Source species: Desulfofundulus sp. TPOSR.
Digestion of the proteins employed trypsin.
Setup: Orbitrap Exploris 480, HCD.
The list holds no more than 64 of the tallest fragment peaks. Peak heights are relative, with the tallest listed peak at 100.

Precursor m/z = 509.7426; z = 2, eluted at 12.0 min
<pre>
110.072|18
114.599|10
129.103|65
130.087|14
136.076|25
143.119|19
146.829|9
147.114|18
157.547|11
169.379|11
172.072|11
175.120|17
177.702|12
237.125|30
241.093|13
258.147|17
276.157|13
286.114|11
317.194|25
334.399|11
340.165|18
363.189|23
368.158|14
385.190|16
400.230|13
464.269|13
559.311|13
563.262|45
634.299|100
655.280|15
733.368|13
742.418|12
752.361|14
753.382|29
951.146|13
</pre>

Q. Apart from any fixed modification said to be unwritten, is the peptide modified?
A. No modification to report.

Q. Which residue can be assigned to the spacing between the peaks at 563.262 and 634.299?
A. With a residue mass of 71.037, alanine (A) matches the gap of 71.037.

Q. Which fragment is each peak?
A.
175.12 y1 +R
317.19 y3 +AA
563.26 y5 +MD
634.30 y6 +A
733.37 y7 +V
172.07 b3 +GGG
286.11 b4 +N
368.16 b5-NH3

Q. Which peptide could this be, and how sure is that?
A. GGGNVAMDAAR
Confidence: very strong
Alternatives: n/a